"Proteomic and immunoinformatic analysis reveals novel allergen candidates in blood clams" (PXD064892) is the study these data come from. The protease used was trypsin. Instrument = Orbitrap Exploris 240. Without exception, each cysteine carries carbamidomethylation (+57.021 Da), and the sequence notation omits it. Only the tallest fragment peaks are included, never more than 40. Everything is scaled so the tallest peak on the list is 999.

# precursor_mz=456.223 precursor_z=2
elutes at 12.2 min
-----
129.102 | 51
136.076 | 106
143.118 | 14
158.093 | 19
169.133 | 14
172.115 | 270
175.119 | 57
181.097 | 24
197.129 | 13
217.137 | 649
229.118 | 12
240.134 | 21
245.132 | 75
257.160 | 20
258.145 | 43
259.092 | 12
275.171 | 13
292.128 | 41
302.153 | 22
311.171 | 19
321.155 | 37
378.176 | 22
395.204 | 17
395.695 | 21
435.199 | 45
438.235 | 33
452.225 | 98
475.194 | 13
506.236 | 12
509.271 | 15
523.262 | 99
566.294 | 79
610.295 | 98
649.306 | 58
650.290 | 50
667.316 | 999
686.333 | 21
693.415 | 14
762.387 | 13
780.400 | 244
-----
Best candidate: MISQNYR
Conf.: 0.95
Intensity explained: 70%; Measured neutral mass: 910.431 Da; Order not fixed by the main ion series: S3-Q4, N5-Y6
Peak labels: 667.316 -> y5, 217.137 -> a2, 780.400 -> y6, 136.076 -> Imm-Y, 452.225 -> y3, 245.132 -> b2, 649.306 -> y5-H2O, 175.119 -> y1, 650.290 -> y5-NH3, 435.199 -> y3-NH3, 321.155 -> y2-NH3, 158.093 -> y1-NH3, 762.387 -> y6-H2O